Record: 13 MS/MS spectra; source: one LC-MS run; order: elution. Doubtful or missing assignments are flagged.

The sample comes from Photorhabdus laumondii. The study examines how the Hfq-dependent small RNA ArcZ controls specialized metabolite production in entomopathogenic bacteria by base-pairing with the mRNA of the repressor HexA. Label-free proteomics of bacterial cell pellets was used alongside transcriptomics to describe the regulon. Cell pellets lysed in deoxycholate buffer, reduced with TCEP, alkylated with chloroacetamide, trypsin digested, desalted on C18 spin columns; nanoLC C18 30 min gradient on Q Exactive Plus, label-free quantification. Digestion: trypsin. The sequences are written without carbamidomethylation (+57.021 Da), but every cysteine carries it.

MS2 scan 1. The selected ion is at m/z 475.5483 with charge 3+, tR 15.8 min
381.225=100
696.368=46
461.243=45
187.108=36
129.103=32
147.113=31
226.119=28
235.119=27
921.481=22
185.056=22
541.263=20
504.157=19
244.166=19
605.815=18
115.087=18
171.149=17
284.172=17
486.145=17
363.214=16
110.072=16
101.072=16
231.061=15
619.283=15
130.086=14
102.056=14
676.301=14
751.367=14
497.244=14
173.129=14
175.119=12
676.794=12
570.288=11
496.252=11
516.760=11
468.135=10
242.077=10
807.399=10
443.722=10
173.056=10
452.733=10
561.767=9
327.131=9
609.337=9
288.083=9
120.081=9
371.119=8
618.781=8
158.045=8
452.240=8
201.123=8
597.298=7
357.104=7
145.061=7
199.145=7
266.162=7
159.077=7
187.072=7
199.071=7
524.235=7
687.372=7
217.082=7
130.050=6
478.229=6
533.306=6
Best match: no peptide assigned

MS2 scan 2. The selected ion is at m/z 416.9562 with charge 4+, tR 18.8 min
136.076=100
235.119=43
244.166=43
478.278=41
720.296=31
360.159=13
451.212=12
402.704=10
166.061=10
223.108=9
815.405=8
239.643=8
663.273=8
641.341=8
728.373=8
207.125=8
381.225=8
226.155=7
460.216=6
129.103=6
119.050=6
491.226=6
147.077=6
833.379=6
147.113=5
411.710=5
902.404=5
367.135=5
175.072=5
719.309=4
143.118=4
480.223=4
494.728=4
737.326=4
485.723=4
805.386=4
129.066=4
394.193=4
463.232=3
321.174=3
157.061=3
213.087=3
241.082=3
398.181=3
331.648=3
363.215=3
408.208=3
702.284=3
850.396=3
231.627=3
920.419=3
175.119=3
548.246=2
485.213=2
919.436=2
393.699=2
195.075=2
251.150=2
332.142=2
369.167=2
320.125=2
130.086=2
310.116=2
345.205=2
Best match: no confident match

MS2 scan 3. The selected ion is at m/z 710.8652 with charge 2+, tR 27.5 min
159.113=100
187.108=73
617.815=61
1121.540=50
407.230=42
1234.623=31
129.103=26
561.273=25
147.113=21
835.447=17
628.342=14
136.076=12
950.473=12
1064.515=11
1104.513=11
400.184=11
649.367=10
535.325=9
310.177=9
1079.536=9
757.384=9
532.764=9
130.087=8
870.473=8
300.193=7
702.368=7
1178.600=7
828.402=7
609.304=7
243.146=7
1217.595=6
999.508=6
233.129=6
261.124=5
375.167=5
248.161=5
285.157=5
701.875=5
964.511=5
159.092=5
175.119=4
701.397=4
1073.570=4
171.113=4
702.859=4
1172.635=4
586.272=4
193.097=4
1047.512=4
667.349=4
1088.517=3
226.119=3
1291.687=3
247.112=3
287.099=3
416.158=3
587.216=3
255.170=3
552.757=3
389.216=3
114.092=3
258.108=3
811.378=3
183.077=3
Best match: no confident match

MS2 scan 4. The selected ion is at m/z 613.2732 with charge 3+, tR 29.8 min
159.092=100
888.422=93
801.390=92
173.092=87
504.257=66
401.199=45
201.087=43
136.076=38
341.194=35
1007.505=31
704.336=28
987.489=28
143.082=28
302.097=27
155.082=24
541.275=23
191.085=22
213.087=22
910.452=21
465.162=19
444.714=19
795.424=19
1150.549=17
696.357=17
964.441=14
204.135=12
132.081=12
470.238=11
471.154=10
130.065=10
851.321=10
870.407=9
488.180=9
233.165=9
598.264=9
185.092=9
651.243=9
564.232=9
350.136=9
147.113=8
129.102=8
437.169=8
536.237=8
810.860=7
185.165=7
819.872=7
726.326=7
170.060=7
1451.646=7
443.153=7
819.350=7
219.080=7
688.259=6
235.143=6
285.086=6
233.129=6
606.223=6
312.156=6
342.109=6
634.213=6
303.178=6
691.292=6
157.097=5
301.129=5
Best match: unidentified

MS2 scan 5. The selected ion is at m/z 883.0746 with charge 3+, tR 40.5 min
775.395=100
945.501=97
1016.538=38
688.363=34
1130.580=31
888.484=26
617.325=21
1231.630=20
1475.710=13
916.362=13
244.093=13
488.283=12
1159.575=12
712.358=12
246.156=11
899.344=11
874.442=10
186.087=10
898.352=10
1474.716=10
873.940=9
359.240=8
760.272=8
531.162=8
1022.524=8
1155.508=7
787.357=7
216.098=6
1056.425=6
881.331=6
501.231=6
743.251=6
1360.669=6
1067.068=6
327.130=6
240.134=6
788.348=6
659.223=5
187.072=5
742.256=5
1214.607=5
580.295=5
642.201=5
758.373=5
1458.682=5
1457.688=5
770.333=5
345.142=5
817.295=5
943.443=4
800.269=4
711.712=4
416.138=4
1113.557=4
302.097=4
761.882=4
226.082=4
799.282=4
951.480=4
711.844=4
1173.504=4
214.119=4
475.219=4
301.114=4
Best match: no confident match

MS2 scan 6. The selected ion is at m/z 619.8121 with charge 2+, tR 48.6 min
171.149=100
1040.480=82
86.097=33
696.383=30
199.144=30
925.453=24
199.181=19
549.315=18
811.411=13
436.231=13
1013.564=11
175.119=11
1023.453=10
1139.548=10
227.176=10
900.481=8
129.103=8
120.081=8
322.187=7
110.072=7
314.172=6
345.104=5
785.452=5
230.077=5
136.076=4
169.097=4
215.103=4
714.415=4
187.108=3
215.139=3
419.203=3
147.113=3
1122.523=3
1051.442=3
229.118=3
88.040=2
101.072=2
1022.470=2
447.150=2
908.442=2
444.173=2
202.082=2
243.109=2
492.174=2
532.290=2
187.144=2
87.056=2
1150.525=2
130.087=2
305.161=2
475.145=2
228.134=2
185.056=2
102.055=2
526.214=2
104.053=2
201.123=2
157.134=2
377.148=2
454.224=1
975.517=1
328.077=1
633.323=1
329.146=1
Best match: unassigned

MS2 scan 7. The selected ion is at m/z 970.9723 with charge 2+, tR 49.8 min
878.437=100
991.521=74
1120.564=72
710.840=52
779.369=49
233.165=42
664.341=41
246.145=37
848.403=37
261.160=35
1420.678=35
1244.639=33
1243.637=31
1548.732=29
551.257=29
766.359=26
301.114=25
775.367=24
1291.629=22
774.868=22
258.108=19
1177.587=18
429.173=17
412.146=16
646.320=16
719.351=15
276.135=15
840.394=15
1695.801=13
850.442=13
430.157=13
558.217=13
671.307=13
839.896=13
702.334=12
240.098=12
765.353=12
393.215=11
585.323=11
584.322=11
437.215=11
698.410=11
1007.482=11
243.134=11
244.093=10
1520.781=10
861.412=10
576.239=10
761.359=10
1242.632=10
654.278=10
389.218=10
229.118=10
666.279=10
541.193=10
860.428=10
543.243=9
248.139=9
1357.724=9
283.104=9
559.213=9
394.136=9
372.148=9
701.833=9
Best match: FDFHTASKEERAEFAR
Est. probability: 0.65
Peaks accounted for: 246.15: y2, 393.22: y3, 666.28: b11-NH3++, 701.83: b12-NH3++, 702.33: b12-NH3++ isotope, 766.36: y13++, 774.87: b13++, 775.37: b13++ isotope, 839.90: y14++, 840.39: y14++ isotope, 848.40: b14++, 860.43: y7-H2O, 861.41: y7-NH3, 878.44: y7, 1007.48: y8, 1548.73: b13, 1695.80: b14

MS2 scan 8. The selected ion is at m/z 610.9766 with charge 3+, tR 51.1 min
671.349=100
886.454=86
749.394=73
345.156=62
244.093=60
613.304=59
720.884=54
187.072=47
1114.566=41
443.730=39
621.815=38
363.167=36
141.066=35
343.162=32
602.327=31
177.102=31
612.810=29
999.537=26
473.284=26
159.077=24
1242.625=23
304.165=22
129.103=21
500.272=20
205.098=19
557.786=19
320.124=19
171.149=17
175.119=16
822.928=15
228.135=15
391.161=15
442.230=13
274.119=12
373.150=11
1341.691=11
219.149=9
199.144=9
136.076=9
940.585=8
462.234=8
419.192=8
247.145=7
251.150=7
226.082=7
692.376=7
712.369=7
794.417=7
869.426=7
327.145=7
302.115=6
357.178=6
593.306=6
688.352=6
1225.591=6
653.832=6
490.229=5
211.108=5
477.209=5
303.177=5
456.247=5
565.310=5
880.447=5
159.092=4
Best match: none found

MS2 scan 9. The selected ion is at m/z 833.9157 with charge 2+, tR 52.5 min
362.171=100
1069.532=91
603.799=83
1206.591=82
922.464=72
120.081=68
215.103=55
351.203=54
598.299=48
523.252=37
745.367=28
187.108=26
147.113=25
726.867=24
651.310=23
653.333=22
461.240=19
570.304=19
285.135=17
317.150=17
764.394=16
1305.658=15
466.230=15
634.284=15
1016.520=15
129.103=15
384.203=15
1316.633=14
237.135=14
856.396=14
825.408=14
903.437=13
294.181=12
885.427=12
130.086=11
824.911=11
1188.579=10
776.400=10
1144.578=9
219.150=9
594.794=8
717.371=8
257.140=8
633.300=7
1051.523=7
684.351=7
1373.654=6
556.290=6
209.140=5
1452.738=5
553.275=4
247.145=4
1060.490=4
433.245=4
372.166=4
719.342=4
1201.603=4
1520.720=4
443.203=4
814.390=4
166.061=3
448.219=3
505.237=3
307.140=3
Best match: no confident match

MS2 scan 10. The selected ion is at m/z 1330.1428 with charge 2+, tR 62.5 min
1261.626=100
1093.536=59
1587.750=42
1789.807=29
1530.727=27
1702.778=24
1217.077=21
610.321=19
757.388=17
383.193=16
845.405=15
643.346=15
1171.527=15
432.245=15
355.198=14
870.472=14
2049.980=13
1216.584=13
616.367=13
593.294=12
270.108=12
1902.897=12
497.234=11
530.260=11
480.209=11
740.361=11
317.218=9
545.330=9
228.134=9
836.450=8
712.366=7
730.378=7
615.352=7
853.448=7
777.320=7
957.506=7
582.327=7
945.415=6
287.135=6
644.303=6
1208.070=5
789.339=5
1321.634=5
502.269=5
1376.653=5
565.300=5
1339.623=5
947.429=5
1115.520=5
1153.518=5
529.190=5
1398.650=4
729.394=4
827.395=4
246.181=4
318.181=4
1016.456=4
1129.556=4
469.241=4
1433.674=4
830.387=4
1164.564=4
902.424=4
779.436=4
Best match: unidentified

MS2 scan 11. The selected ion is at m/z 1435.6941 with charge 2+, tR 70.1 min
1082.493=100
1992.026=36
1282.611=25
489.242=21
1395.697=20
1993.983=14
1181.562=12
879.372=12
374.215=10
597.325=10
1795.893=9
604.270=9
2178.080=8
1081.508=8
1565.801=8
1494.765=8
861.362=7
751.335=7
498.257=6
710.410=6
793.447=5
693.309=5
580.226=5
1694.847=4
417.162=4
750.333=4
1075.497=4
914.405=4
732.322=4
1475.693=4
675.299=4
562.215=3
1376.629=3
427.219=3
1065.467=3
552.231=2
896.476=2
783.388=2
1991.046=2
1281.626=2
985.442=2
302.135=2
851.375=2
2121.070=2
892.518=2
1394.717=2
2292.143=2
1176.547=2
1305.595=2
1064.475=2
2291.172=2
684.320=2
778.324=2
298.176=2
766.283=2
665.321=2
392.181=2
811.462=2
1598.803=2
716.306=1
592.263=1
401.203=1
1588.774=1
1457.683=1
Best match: unknown
A peptide near this m/z would explain some peaks: TAEDYLGEPVTEAVITVPAYFNDAQR (2+), giving 302.14: b3, 374.22: y3, 417.16: b4, 489.24: y4, 580.23: b5, 693.31: b6, 750.33: b7, 879.37: b8, 1075.50: b10, 1081.51: y9, 1176.55: b11, 1281.63: y11, 1305.60: b12, 1376.63: b13, 1394.72: y12, 1475.69: b14, 1588.77: b15, 1991.05: y18

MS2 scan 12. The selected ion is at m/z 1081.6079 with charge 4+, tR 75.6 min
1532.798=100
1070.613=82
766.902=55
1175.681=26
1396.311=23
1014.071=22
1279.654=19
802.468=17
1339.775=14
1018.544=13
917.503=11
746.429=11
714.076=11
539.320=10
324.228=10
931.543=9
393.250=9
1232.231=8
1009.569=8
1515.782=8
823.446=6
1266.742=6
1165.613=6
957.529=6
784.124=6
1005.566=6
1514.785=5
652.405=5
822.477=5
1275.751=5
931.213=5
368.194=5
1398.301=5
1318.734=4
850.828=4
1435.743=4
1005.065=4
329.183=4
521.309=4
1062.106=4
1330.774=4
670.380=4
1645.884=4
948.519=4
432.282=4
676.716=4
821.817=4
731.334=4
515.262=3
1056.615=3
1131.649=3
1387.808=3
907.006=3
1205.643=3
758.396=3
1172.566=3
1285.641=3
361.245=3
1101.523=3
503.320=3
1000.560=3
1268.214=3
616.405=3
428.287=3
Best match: unassigned

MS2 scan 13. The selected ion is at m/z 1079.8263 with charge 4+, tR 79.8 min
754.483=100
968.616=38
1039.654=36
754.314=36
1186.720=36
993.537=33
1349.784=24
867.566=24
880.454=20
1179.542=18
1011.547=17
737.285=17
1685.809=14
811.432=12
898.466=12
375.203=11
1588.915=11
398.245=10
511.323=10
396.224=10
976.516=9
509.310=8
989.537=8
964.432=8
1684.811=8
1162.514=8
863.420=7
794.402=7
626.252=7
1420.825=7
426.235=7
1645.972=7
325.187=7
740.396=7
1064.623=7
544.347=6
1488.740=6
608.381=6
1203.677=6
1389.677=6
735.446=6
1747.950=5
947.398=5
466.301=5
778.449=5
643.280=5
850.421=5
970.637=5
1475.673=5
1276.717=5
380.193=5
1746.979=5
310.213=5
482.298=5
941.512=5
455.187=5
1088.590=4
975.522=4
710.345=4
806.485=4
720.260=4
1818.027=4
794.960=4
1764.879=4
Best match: none found